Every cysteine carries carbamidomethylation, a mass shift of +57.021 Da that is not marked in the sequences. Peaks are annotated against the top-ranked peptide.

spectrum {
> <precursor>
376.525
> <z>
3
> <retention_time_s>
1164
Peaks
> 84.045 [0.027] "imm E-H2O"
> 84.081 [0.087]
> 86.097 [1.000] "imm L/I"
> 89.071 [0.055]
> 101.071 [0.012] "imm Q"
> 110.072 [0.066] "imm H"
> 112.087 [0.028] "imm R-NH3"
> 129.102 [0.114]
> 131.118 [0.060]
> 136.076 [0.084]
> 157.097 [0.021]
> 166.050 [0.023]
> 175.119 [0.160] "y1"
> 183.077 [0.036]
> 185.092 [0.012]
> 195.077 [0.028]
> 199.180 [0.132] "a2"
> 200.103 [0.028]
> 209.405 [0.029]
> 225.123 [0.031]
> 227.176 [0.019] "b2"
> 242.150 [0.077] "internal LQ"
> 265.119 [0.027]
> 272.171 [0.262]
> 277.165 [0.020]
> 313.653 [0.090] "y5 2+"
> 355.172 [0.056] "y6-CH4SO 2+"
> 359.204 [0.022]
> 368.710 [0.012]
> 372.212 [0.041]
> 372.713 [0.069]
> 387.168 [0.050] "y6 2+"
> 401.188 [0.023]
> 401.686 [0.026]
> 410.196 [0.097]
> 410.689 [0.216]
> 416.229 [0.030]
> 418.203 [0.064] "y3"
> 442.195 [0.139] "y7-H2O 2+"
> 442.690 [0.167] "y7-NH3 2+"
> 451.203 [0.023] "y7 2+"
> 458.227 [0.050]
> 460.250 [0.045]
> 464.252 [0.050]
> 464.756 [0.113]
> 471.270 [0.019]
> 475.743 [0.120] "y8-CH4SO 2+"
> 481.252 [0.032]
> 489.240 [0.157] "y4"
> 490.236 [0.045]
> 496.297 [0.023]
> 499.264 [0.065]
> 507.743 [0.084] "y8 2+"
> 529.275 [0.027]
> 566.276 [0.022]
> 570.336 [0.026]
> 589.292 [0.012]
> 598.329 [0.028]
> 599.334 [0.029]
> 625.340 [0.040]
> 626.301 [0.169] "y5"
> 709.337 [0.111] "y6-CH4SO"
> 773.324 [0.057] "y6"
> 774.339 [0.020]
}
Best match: ILQM[Oxidation]HANER (99%)
Monoisotopic mass: 1126.5553 Da | Cleavages seen: 7 of 8 | Observed mass: 1126.553 Da | Order not shown by the fragments: N7-E8

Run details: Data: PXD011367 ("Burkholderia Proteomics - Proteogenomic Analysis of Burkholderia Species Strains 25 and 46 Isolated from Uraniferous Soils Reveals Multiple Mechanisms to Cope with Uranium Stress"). Organism: Burkholderia sp. H5.7(2011). Enzyme: trypsin. Note that the instrument was Q Exactive.